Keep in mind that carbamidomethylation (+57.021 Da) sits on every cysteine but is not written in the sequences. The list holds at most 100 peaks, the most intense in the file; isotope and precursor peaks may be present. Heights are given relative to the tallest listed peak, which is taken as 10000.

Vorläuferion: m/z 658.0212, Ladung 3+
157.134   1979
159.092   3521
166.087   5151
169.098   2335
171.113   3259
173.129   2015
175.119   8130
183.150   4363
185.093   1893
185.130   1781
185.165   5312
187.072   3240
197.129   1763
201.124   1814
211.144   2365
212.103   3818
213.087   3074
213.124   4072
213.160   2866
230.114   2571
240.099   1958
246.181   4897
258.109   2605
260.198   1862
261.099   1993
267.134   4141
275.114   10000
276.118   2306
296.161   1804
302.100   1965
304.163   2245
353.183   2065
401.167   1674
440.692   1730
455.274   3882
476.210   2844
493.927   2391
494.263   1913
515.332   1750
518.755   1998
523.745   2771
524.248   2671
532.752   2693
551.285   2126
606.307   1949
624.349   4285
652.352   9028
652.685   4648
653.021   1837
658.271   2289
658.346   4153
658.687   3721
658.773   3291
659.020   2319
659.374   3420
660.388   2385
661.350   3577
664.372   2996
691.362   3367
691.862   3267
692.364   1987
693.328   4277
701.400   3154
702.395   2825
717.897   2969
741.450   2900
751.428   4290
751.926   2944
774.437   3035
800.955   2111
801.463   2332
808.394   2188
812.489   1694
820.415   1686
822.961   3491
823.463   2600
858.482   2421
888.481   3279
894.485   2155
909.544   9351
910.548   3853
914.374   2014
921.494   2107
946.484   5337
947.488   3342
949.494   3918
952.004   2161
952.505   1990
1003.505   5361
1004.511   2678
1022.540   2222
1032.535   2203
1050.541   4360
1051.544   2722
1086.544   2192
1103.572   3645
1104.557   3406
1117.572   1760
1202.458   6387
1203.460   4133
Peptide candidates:
1) ANGEVVVDKIPAGPDLIVK plus a calcium ion in place of two protons (+37.947 Da), site not determined (0.90)
Protein match: Cytochrome f (petA, P23577); Location: 230-248; Protein's organism: Chlamydomonas reinhardtii
Identified fragments: 246.181 is y2; 455.274 is y9++; 523.745 is b10-NH3++; 524.248 is b10-NH3++ M+1; 652.352 is y12++; 741.450 is y7; 751.428 is y14++; 751.926 is y14++ M+1; 800.955 is y15++; 801.463 is y15++ M+1; 812.489 is y8; 909.544 is y9; 910.548 is y9 M+1

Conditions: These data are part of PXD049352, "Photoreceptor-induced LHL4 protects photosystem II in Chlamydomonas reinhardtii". Sample: Chlamydomonas reinhardtii. Mildly lysed cells crosslinked with DMTMM, thylakoids purified and separated by BN-PAGE; LHL4 bands excised, re-crosslinked, in-gel digested; 180 min LC gradient, Orbitrap Exploris 480, stepped HCD, charge 3-8. Cleavage enzyme: trypsin. Tandem mass spectra were obtained on Orbitrap Exploris 480.